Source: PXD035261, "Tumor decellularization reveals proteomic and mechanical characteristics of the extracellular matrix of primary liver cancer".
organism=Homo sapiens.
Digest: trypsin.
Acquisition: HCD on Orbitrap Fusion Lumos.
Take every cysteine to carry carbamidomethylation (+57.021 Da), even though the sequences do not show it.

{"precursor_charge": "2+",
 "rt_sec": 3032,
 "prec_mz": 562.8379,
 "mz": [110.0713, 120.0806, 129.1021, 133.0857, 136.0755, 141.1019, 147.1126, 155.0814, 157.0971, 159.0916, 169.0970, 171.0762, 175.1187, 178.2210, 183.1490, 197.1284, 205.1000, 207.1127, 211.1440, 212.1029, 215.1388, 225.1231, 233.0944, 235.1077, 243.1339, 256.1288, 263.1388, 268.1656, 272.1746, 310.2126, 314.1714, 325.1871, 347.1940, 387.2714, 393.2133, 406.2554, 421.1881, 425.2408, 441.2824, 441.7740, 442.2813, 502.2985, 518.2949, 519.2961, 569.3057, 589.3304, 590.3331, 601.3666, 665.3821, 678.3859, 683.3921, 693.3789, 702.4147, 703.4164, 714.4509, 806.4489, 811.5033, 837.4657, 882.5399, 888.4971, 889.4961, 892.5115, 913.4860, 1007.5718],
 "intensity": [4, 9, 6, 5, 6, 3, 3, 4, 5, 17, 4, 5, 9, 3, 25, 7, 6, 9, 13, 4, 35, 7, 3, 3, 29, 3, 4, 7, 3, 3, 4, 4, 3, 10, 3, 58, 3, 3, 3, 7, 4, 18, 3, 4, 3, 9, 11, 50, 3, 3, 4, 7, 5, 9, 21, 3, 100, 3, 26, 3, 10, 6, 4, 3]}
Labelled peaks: [(175.1187, "y1 +R"), (387.2714, "y3 +LV"), (502.2985, "y4 +D"), (601.3666, "y5 +V"), (714.4509, "y6 +I"), (811.5033, "y7 +P"), (406.2554, "y7 2+"), (882.5399, "y8 +A"), (441.7740, "y8 2+"), (243.1339, "b2 +EL"), (314.1714, "b3 +A"), (225.1231, "b2-H2O"), (393.2133, "b4-H2O"), (215.1388, "a2"), (141.1019, "int AP-CO"), (169.0970, "int AP"), (183.1490, "int PI-CO"), (211.1440, "int PI"), (310.2126, "int PIV"), (425.2408, "int PIVD")]
Putative peptide: ELAPIVDLVR (prob. 0.99)
Error: +1.0 ppm
Matched intensity: 66%
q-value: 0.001
From protein: Complement component C6 (C6, P13671)
Protein positions: 486-495
Species: Homo sapiens
Precursor neutral mass: 1123.661 Da
Peptide ends: one end was not made by the enzyme
Order not fixed by the main ion series: E1-L2, L8-V9